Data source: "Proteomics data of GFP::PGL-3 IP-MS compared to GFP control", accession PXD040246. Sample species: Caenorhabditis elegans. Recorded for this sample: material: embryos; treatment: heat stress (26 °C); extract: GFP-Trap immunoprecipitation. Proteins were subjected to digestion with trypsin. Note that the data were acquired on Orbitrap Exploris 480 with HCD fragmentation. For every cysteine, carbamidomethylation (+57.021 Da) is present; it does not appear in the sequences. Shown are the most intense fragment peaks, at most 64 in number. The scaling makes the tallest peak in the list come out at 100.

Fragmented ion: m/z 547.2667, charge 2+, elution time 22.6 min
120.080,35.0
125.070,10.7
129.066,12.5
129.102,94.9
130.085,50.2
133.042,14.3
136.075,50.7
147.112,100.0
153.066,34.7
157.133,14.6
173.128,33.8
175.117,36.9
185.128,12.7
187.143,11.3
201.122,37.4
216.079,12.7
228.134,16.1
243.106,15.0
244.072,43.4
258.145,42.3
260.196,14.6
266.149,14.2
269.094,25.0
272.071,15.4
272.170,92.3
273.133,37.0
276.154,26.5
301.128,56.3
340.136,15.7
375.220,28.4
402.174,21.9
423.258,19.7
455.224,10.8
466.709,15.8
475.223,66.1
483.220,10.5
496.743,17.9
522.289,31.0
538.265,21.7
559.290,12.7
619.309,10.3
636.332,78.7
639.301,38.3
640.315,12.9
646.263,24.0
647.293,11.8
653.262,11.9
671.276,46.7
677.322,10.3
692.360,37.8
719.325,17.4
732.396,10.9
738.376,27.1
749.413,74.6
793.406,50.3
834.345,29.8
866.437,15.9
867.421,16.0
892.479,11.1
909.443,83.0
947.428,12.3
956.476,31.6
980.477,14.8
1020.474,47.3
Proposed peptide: HYTPGDYLK
Assignment confidence: secure
Modified residues: none
Elemental formula: C51H72N12O15
Calculated monoisotopic mass: 1092.5240 Da
Mass error: -4.7 ppm
Measured neutral mass: 1092.519 Da
Order not shown by the fragments: P4-D6
Peak assignments: {"y1": 147.112, "y1-H2O": 129.102, "b2": 301.128, "immonium Y": 136.075, "y7": 793.406, "y1-NH3": 130.085, "b6": 671.276, "y6": 692.360, "a2": 273.133, "y8": 956.476, "b7": 834.345, "b3": 402.174, "parent-H2O 2+": 538.265, "y3": 423.258, "y2": 260.196, "b8": 947.428, "b6-H2O": 653.262}